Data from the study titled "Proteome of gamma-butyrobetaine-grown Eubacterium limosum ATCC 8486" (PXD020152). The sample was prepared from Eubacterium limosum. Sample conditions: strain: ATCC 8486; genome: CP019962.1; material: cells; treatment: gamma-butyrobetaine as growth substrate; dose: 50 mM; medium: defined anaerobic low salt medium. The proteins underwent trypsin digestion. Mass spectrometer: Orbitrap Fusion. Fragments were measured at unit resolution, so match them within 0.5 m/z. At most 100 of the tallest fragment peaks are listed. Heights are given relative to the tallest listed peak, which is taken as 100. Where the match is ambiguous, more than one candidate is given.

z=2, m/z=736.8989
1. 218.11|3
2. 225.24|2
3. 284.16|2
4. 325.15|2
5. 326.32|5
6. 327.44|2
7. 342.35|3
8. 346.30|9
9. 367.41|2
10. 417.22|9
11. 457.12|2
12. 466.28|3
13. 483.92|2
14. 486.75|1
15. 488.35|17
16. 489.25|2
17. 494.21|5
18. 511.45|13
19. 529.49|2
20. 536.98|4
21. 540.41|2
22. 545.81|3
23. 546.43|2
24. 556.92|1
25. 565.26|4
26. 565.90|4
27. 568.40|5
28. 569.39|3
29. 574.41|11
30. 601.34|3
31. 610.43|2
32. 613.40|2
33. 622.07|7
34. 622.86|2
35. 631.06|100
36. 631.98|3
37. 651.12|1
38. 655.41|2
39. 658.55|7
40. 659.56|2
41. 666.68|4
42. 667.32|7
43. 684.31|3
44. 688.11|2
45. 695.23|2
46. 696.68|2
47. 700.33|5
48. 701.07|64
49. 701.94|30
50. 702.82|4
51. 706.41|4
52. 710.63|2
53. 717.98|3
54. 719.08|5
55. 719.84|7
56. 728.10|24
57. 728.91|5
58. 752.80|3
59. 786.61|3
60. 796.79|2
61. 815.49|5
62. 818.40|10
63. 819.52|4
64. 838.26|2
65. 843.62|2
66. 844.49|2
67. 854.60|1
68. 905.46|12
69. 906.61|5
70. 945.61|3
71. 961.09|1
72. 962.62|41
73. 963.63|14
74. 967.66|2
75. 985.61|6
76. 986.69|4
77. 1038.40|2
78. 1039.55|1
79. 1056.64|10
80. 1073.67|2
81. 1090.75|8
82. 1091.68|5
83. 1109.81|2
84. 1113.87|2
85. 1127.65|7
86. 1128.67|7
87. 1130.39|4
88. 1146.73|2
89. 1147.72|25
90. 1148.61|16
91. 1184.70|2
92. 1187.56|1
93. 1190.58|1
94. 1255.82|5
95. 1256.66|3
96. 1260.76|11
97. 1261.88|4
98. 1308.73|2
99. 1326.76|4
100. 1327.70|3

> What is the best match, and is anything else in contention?
VIIGQGSC[+57.0215]GIAAGAAK (0.99)

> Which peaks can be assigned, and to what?
218.11 y2, 326.32 b3, 346.30 y4, 417.22 y5, 488.35 y6, 489.25 y6 isotope, 511.45 b5, 568.40 b6, 574.41 y13++, 601.34 y7, 631.06 y14++, 655.41 b7, 658.55 y8, 659.56 y8 isotope, 728.10 precursor-H2O++, 815.49 b8, 818.40 y9, 819.52 y9 isotope, 905.46 y10, 906.61 y10 isotope, 945.61 y11-NH3, 962.62 y11, 963.63 y11 isotope, 967.66 b10-H2O, 985.61 b10, 986.69 b10 isotope, 1056.64 b11, 1073.67 y12-NH3, 1090.75 y12, 1091.68 y12 isotope, 1127.65 b12, 1147.72 y13, 1148.61 y13 isotope, 1255.82 b14, 1256.66 b14 isotope, 1260.76 y14, 1261.88 y14 isotope, 1326.76 b15, 1327.70 b15 isotope

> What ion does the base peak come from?
m/z 631.06 is y14++: the last 14 residues (IGQGSCGIAAGAAK), charge 2+.